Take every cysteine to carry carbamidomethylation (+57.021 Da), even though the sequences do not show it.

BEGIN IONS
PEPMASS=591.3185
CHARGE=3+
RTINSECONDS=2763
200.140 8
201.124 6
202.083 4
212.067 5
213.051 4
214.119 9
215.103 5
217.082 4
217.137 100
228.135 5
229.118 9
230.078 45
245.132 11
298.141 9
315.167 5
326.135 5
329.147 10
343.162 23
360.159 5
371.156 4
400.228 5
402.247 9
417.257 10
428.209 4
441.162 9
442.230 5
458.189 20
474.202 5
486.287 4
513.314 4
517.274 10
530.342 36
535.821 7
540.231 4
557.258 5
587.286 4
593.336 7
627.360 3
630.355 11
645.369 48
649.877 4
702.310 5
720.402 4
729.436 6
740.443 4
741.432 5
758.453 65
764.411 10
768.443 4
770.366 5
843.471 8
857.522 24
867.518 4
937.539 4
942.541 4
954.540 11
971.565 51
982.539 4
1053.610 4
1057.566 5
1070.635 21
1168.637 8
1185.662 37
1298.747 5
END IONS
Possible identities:
  MIDNIDVNVLDINRK (0.99)
Modified residues: none
Elemental formula: C75H130N22O25S
Mass error: +2.2 ppm
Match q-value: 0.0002
Protein: Basic juvenile hormone-suppressible protein 2-like (LOC113516016, A0A6J1WMG8)
Residues: 644-658
Precursor neutral mass: 1770.934 Da
Interpreted peaks: 417.257 (y3 +NRK) | 530.342 (y4 +I) | 645.369 (y5 +D) | 758.453 (y6 +L) | 857.522 (y7 +V) | 971.565 (y8 +N) | 486.287 (y8^2) | 1070.635 (y9 +V) | 535.821 (y9^2) | 1185.662 (y10 +D) | 593.336 (y10^2) | 1298.747 (y11 +I) | 649.877 (y11^2) | 764.411 (y13^2 +DN) | 245.132 (b2 +MI) | 360.159 (b3 +D) | 474.202 (b4 +N) | 587.286 (b5 +I) | 702.310 (b6 +D) | 400.228 (y3-NH3) | 513.314 (y4-NH3) | 627.360 (y5-H2O) | 740.443 (y6-H2O) | 741.432 (y6-NH3) | 954.540 (y8-NH3) | 1053.610 (y9-NH3) | 1168.637 (y10-NH3) | 217.137 (a2) | 200.140 (internal NI-CO) | 201.124 (internal ID-CO) | 202.083 (internal DN-CO) | 214.119 (internal VN) | 215.103 (internal DV) | 228.135 (internal NI) | 229.118 (internal ID) | 230.078 (internal DN) | 329.147 (internal DVN) | 343.162 (internal IDN) | 442.230 (internal NIDV) | 458.189 (internal DNID)

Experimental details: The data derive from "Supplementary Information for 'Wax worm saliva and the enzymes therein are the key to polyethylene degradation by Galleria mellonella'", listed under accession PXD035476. Sampled organism(s): Galleria mellonella. Peptides were generated by digestion with trypsin. Instrument used: Q Exactive HF.